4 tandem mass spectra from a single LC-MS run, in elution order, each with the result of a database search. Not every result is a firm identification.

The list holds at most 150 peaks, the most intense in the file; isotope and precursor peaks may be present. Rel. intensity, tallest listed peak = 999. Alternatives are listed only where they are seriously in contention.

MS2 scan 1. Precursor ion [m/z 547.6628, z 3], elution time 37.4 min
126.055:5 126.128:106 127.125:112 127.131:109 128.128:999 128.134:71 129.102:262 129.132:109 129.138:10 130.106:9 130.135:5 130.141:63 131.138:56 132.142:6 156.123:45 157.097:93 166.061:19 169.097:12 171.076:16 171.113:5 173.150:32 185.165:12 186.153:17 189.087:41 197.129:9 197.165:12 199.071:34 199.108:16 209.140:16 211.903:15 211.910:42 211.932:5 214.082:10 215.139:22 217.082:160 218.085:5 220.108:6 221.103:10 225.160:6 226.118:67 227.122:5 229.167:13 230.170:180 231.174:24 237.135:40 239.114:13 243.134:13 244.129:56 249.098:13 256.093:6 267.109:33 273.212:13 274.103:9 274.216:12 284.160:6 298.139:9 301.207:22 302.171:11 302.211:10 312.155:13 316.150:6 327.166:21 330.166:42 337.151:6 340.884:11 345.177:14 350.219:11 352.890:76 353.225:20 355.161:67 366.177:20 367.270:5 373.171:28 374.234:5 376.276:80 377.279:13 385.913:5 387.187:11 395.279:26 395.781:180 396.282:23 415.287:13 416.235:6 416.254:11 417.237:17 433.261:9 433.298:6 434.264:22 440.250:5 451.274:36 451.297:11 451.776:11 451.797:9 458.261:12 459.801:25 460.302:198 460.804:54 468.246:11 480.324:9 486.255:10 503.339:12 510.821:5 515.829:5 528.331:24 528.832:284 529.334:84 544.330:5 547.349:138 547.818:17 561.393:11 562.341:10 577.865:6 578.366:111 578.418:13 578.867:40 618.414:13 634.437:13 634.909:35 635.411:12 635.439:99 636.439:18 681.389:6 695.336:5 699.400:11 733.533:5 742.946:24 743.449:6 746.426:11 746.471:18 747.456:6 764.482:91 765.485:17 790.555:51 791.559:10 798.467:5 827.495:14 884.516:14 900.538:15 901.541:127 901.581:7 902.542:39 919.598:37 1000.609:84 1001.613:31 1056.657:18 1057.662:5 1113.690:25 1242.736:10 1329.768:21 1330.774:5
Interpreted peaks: 376.276 -> y1+ +K(+229.16), 733.533 -> y2+ +K(+229.16), 367.270 -> y2++, 790.555 -> y3+ +G, 395.781 -> y3++, 919.598 -> y4+ +E, 460.302 -> y4++, 1056.657 -> y5+ +H, 528.832 -> y5++, 578.366 -> y6++ +V, 634.909 -> y7++ +I, 742.946 -> y9++ +SE, 157.097 -> b2+ +GV, 244.129 -> b3+ +S, 373.171 -> b4+ +E, 486.255 -> b5+ +I, 901.581 -> y4-H2O+, 451.297 -> y4-H2O++, 226.118 -> b3-H2O+, 355.161 -> b4-H2O+, 468.246 -> b5-H2O+, 345.177 -> a4+, 458.261 -> a5+, 189.087 -> internal-SE-CO, 199.071 -> internal-SE-H2O, 209.140 -> internal-VH-CO, 215.139 -> internal-EI-CO, 217.082 -> internal-SE, 237.135 -> internal-VH, 239.114 -> internal-HE-CO, 243.134 -> internal-EI, 249.098 -> internal-HE-H2O, 267.109 -> internal-HE, 298.139 -> internal-VSE-H2O, 312.155 -> internal-SEI-H2O, 316.150 -> internal-VSE, 330.166 -> internal-SEI, 350.219 -> internal-IVH, 366.177 -> internal-VHE, 415.287 -> internal-GK(+229.16), 544.330 -> internal-EGK(+229.16), 681.389 -> internal-HEGK(+229.16), 230.170 -> intact tag, 126.128 -> tag reporter, 127.125 -> tag reporter, 127.131 -> tag reporter, 128.128 -> tag reporter, 128.134 -> tag reporter, 129.132 -> tag reporter, 129.138 -> tag reporter, 130.135 -> tag reporter, 130.141 -> tag reporter, 131.138 -> tag reporter, 132.142 -> tag reporter M+1, 218.085 -> internal-SE M+1, 227.122 -> b3-H2O+ M+1, 231.174 -> intact tag M+1, 377.279 -> y1+ M+1, 396.282 -> y3++ M+1, 451.797 -> y4-H2O++ M+1, 460.804 -> y4++ M+1, 529.334 -> y5++ M+1, 578.867 -> y6++ M+1, 635.411 -> y7++ M+1, 743.449 -> y9++ M+1, 791.559 -> y3+ M+1, 1057.662 -> y5+ M+1
Best hit: GVSEIVHEGK(+229.16)K(+229.16) 99%
Chemical formula: C67[13C]8H127N17[15N]2O21
Calculated mass: 1639.9663 Da
Cleavages seen: 9 of 10

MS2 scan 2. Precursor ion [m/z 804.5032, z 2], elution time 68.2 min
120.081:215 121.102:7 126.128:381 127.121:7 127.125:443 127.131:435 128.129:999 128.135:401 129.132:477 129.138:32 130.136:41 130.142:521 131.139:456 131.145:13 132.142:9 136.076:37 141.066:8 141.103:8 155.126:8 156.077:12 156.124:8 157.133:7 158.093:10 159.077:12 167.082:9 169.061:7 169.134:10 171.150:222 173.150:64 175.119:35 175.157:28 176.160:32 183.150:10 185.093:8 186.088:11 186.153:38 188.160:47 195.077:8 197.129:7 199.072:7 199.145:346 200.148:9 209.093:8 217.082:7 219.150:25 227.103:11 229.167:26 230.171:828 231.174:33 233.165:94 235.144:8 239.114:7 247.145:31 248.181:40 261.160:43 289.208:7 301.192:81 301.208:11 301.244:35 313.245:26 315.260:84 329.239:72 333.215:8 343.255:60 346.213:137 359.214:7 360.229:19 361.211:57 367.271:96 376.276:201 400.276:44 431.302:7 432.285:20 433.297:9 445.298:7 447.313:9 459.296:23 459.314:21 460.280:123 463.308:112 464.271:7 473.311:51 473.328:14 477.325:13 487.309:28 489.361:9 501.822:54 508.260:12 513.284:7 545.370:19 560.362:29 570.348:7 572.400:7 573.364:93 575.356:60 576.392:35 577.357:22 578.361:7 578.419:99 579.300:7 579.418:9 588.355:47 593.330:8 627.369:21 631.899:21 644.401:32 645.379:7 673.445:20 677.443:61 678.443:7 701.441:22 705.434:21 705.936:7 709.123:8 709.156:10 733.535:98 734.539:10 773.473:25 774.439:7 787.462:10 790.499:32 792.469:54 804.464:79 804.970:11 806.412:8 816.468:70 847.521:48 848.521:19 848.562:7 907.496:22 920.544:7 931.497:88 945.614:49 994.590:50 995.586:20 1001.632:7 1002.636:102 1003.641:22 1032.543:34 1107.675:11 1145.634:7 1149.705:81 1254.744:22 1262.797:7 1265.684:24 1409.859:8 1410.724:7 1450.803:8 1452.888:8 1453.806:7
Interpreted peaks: 376.276 -> y1+ +K(+229.16), 733.535 -> y2+ +K(+229.16), 848.562 -> y3+ +D, 945.614 -> y4+ +P, 1002.636 -> y5+ +G, 501.822 -> y5++, 1149.705 -> y6+ +F, 575.356 -> y6++, 1262.797 -> y7+ +I, 631.899 -> y7++, 1409.859 -> y8+ +F, 705.434 -> y8++, 199.145 -> b2+ +VV, 346.213 -> b3+ +F, 459.296 -> b4+ +I, 588.355 -> b5-H2O+, 645.379 -> b6-H2O+, 171.150 -> a2+, 431.302 -> a4+, 360.229 -> internal-VFI, 570.348 -> internal-PDK(+229.16), 627.369 -> internal-GPDK(+229.16), 120.081 -> F immonium, 230.171 -> intact tag, 126.128 -> tag reporter, 127.121 -> tag reporter, 127.125 -> tag reporter, 127.131 -> tag reporter, 128.129 -> tag reporter, 128.135 -> tag reporter, 129.132 -> tag reporter, 129.138 -> tag reporter, 130.136 -> tag reporter, 130.142 -> tag reporter, 131.139 -> tag reporter, 131.145 -> tag reporter, 132.142 -> tag reporter M+1, 200.148 -> b2+ M+1, 231.174 -> intact tag M+1, 705.936 -> y8++ M+1, 734.539 -> y2+ M+1, 1003.641 -> y5+ M+1
Best hit: VVFIFGPDK(+229.16)K(+229.16) 99%
Chemical formula: C73[13C]8H128N14[15N]2O17
Calculated mass: 1606.9852 Da
Cleavages seen: 8 of 9

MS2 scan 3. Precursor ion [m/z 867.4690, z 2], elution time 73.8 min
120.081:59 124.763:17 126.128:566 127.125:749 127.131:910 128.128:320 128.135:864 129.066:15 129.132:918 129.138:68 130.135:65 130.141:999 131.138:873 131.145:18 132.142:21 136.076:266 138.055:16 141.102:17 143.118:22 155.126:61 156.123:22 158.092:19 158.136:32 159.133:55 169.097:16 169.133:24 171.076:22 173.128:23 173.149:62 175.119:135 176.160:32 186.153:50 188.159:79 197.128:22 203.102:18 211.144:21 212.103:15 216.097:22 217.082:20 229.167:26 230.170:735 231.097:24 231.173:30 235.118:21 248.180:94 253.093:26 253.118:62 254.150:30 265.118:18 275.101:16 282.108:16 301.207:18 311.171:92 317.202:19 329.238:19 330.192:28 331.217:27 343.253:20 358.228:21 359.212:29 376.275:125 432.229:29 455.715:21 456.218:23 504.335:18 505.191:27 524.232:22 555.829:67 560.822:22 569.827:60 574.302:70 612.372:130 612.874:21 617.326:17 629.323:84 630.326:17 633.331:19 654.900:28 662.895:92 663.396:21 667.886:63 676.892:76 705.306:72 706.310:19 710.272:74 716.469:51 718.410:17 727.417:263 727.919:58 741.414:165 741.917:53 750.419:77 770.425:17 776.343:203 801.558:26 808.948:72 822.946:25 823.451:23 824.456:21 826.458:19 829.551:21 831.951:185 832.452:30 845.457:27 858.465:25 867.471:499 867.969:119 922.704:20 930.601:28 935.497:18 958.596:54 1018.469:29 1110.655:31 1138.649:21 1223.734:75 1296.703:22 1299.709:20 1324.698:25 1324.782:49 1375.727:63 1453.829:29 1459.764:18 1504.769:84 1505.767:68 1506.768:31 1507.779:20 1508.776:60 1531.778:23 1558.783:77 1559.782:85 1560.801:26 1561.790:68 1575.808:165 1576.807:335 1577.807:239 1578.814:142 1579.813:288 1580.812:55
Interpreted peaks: nothing assigned
Best hit: none found

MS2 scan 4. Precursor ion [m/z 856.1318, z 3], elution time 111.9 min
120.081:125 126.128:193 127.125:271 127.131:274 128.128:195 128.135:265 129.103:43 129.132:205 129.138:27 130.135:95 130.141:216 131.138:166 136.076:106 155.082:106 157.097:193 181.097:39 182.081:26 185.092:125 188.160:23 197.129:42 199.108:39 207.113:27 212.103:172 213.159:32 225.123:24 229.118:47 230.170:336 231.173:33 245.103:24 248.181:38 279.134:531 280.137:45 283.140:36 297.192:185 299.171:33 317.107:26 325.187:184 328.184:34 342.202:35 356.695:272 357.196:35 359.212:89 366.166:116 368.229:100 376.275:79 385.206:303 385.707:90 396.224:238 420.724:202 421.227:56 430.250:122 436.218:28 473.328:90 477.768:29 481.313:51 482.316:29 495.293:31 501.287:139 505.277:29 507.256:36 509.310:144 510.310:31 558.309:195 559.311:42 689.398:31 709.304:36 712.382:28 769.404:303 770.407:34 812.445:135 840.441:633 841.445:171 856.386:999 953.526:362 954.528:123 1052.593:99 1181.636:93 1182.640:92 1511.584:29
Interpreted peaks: 182.081 -> y1+ +Y, 279.134 -> y2+ +P, 366.166 -> y3+ +S, 359.212 -> b1+ +(+229.16)-E, 430.250 -> b2+ +A, 501.287 -> b3+ +A, 558.309 -> b4+ +G, 712.382 -> b6+ +PG, 769.404 -> b7+ +G, 840.441 -> b8+ +A, 953.526 -> b9+ +L, 1052.593 -> b10+ +V, 1181.636 -> b11+ +E, 812.445 -> a8+, 155.082 -> internal-GP, 157.097 -> internal-SP-CO, 181.097 -> internal-TP-H2O, 185.092 -> internal-SP, 199.108 -> internal-TP, 212.103 -> internal-GPG, 213.159 -> internal-LV, 229.118 -> internal-VE, 283.140 -> internal-AGPG, 299.171 -> internal-GGAL, 325.187 -> internal-PGGL, 342.202 -> internal-LVE, 396.224 -> internal-PGGAL, 495.293 -> internal-PGGALV, 509.310 -> internal-PGGLAL, 136.076 -> Y immonium, 230.170 -> intact tag, 126.128 -> tag reporter, 127.125 -> tag reporter, 127.131 -> tag reporter, 128.128 -> tag reporter, 128.135 -> tag reporter, 129.132 -> tag reporter, 129.138 -> tag reporter, 130.135 -> tag reporter, 130.141 -> tag reporter, 131.138 -> tag reporter, 231.173 -> intact tag M+1, 280.137 -> y2+ M+1, 510.310 -> internal-PGGLAL M+1, 559.311 -> b4+ M+1, 770.407 -> b7+ M+1, 841.445 -> b8+ M+1, 954.528 -> b9+ M+1, 1182.640 -> b11+ M+1
Best hit: (+229.16)-EAAGPGGALVELTPTPGGLALVSPY 90%
Chemical formula: C114[13C]4H189N26[15N]O36
Calculated mass: 2565.3893 Da
Cleavages seen: 13 of 24

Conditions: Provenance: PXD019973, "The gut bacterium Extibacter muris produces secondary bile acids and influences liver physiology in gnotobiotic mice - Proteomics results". The sample was obtained from Mus musculus. Mice were colonized from birth with the minimal microbiota Oligo-MM with or without Extibacter muris and fed a low-fat or high-fat diet for eight weeks. Liver proteomes were measured by TMT-labelled untargeted proteomics to assess the effect of E. muris colonization. Sample details: material: liver. The protease used was trypsin. Source instrument: Q Exactive HF.